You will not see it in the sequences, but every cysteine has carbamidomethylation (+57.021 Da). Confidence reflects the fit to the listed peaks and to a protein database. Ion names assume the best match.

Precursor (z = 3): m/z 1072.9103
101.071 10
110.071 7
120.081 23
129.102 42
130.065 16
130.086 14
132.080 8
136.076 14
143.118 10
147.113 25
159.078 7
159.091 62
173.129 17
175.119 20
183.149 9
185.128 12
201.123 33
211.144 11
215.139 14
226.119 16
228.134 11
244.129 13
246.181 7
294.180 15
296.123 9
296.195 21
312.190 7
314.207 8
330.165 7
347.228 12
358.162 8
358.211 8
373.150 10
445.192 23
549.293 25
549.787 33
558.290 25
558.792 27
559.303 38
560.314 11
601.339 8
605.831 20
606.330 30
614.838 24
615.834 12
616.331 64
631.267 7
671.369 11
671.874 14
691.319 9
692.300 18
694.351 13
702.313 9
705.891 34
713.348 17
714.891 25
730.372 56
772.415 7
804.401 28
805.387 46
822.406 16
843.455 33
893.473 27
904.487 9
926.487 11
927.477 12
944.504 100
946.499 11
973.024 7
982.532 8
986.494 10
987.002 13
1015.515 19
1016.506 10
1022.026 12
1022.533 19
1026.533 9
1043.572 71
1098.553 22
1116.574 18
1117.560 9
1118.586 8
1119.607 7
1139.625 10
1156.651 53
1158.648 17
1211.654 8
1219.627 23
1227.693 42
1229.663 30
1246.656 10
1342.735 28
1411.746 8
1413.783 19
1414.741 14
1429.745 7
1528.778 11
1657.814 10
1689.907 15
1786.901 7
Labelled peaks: [(147.113, "y1 +K"), (246.181, "y2 +V"), (347.228, "y3 +T"), (559.303, "y5 +PD"), (616.331, "y6 +G"), (730.372, "y7 +N"), (843.455, "y8 +L"), (944.504, "y9 +T"), (1043.572, "y10 +V"), (1156.651, "y11 +L"), (1227.693, "y12 +A"), (1413.783, "y13 +W"), (1528.778, "y14 +D"), (226.119, "b2 +QP"), (822.406, "b8"), (129.102, "y1-H2O"), (130.086, "y1-NH3"), (713.348, "y7-NH3"), (926.487, "y9-H2O"), (927.477, "y9-NH3"), (1026.533, "y10-NH3"), (1139.625, "y11-NH3"), (605.831, "y12-NH3^2+"), (296.123, "b3-NH3"), (691.319, "b7-H2O"), (692.300, "b7-NH3"), (804.401, "b8-H2O"), (805.387, "b8-NH3"), (1015.515, "b10-NH3"), (1116.574, "b11-NH3"), (558.290, "b11-H2O^2+"), (558.792, "b11-NH3^2+"), (1229.663, "b12-NH3"), (614.838, "b12-H2O^2+"), (1342.735, "b13-NH3"), (671.369, "b13-H2O^2+"), (671.874, "b13-NH3^2+"), (714.891, "b14-H2O^2+"), (1786.901, "b17-NH3"), (893.473, "b17-H2O^2+"), (987.002, "b18-NH3^2+"), (1022.026, "b19-H2O^2+"), (1022.533, "b19-NH3^2+"), (101.071, "a1"), (173.129, "IS-CO internal"), (183.149, "LP-CO internal"), (185.128, "AL internal"), (201.123, "IS internal"), (211.144, "LP internal"), (215.139, "LT internal"), (228.134, "LN internal"), (294.180, "PLT-H2O internal"), (296.195, "LIS-H2O internal"), (312.190, "PLT internal"), (314.207, "LIS internal"), (330.165, "SLE internal"), (358.162, "LED internal"), (373.150, "DWA internal"), (445.192, "SLED internal"), (110.071, "imm(H)"), (159.091, "imm(W)")]
Proposed sequence: QPSASTHLPLTLISLEDWALVTLNGPDTVK (0.99)
Cleavages seen: 15 of 29
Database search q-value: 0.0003

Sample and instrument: Enzyme used for proteolysis: trypsin. Instrument = Q Exactive HF; fragmentation = HCD.